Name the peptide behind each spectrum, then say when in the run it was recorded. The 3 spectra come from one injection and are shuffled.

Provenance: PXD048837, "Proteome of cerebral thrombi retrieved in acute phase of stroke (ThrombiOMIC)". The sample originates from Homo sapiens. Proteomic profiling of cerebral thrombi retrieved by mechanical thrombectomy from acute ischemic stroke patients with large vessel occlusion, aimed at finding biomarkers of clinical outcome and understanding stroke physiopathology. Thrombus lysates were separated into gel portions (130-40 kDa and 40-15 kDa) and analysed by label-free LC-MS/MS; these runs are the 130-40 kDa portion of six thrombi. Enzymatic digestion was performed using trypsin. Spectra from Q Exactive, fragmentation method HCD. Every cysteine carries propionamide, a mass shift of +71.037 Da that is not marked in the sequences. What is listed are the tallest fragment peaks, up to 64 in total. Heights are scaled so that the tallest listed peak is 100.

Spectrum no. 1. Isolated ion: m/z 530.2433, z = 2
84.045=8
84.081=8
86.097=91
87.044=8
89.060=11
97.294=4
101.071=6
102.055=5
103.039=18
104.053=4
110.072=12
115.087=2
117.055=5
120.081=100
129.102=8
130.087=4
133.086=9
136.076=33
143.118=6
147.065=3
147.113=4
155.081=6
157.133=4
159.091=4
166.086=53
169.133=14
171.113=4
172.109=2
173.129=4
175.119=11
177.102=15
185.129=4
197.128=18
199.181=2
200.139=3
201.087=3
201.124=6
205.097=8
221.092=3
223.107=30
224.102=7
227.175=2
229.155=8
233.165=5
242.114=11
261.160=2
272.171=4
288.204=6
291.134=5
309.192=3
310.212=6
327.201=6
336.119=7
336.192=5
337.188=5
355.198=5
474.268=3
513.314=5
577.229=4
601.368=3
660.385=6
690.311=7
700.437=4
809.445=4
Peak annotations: 86.10 = L/I immonium, 120.08 = F immonium, 136.08 = Y immonium, 155.08 = PG internal, 166.09 = y1, 173.13 = SL-CO internal, 201.12 = SL internal, 205.10 = y2-H2O, 221.09 = b2, 223.11 = y2, 224.10 = PGS-H2O internal, 233.17 = LF-CO internal, 242.11 = PGS internal, 261.16 = LF internal, 336.12 = b3, 355.20 = PGSL internal, 577.23 = b6, 690.31 = b7
First choice: YGDPGSLFGF
Match probability: 99%
tR = 38.8 min

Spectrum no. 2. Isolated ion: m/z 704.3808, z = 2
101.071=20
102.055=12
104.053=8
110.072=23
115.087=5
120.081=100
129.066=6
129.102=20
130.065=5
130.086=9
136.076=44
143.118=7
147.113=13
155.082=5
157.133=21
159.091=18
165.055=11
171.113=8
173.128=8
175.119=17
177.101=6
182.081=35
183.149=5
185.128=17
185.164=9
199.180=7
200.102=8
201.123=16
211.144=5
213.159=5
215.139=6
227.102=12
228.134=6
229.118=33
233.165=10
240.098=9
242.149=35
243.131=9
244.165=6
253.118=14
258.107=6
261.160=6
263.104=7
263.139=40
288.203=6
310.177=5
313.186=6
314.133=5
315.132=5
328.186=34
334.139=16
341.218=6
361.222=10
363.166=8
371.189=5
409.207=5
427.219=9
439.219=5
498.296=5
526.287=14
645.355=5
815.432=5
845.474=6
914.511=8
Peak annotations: 101.07 = Q immonium, 102.06 = E immonium, 120.08 = F immonium, 136.08 = Y immonium, 157.13 = a2, 182.08 = y1, 185.13 = b2, 242.15 = b3, 253.12 = y2, 313.19 = IQA internal, 314.13 = PES internal, 341.22 = VIQ internal, 363.17 = y3-H2O, 427.22 = PESL internal, 526.29 = PESLV internal, 815.43 = b8
First choice: ALGFPESLVIQAY
Match probability: 99%
tR = 39.0 min

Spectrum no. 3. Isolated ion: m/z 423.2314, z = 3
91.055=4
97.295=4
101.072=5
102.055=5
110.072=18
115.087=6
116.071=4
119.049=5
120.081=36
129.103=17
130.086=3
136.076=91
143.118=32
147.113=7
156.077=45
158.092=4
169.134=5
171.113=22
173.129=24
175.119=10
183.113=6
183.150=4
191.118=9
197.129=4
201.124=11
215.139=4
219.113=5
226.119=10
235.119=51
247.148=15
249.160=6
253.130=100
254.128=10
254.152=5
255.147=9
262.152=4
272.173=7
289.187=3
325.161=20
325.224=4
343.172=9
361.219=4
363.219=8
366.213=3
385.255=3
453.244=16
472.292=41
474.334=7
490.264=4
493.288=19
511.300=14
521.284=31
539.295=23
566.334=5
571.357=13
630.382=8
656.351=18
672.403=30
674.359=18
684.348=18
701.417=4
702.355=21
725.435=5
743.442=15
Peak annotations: 102.06 = a1, 110.07 = H immonium, 136.08 = Y immonium, 156.08 = y1, 169.13 = PV-CO internal, 173.13 = IS-CO internal, 183.11 = IS-H2O internal, 197.13 = PV internal, 201.12 = IS internal, 235.12 = y2-H2O, 253.13 = y2, 325.16 = b3-H2O, 343.17 = b3, 366.21 = y3, 453.24 = y4, 511.30 = a5, 521.28 = b5-H2O, 539.30 = b5, 566.33 = y5, 674.36 = a6, 684.35 = b6-H2O, 702.36 = b6
First choice: EGRPVYISLPH
Match probability: 99%
tR = 15.1 min